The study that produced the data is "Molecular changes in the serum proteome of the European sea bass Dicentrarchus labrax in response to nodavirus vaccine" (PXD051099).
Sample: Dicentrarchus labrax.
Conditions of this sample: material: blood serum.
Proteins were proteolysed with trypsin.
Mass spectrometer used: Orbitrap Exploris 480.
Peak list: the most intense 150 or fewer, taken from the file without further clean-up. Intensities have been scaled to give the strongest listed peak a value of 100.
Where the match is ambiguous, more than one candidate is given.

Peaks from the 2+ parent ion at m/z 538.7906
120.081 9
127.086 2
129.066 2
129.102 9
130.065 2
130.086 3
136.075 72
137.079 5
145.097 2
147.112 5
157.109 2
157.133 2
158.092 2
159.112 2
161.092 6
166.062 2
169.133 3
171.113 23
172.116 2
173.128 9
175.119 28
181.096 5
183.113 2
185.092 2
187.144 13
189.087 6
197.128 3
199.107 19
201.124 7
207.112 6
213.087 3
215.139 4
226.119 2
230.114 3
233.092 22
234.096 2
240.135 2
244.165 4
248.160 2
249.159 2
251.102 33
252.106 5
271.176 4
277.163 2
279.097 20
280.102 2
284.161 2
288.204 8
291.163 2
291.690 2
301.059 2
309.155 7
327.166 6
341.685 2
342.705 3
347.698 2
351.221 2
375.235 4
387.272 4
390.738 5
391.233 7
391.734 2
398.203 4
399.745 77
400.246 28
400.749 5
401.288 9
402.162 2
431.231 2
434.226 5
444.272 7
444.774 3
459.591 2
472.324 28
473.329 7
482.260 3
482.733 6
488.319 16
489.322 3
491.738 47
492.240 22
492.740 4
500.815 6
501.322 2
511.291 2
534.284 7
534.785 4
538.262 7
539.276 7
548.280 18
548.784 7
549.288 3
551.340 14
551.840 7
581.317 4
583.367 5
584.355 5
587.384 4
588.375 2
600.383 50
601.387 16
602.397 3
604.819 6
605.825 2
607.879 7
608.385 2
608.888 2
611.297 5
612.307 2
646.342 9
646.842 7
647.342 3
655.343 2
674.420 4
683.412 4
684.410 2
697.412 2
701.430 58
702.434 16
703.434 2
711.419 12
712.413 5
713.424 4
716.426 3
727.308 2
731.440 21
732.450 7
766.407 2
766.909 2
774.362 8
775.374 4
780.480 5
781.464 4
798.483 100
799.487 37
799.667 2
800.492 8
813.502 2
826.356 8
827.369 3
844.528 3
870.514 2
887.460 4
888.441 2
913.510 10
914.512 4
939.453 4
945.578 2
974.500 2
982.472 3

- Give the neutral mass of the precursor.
  Take the m/z, subtract 1.00728, multiply what remains by 2, and you get 1075.567 Da.

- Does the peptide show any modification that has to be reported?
  No, none.

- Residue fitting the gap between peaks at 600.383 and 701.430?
  Subtraction gives 101.047, which matches the residue mass of threonine (T) (101.048).

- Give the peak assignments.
  798.483 = y7; 399.745 = y7++; 136.075 = imm(Y); 701.430 = y6; 600.383 = y5; 799.487 = y7 M+1; 251.102 = a2; 175.119 = y1; 400.246 = y7++ M+1; 472.324 = y4; 171.113 = PT-CO internal; 279.097 = b2; 199.107 = PT internal; 601.387 = y5 M+1; 702.434 = y6 M+1; 913.510 = y8; 401.288 = y3; 288.204 = y2; 800.492 = y7 M+2; 391.233 = y7-NH3++; 309.155 = PTQ-H2O internal; 473.329 = y4 M+1; 327.166 = PTQ internal; 780.480 = y7-H2O; 390.738 = y7-H2O++; 400.749 = y7++ M+2; 181.096 = PT-H2O internal; 252.106 = a2 M+1; 137.079 = imm(Y) M+1; 398.203 = PTQA internal; 914.512 = y8 M+1; 271.176 = y2-NH3; 230.114 = TQ internal; 342.705 = y6-NH3++; 213.087 = DP internal; 391.734 = y7-NH3++ M+1; 703.434 = y6 M+2; 351.221 = y6++; 511.291 = PTQAL internal; 280.102 = b2 M+1; 185.092 = DP-CO internal; 172.116 = PT-CO internal M+1; 158.092 = y1-NH3; 157.109 = y1-H2O

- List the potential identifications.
  YDPTQALLR
Match confidence: 99%

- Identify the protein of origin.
  Complement component c3b, tandem duplicate 1 (LOC127354096, A0A8C4GSL5), residues 1321 to 1329.

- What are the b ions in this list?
  b2.

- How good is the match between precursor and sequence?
  The error is +0.4 ppm relative to the theoretical m/z of 538.7904.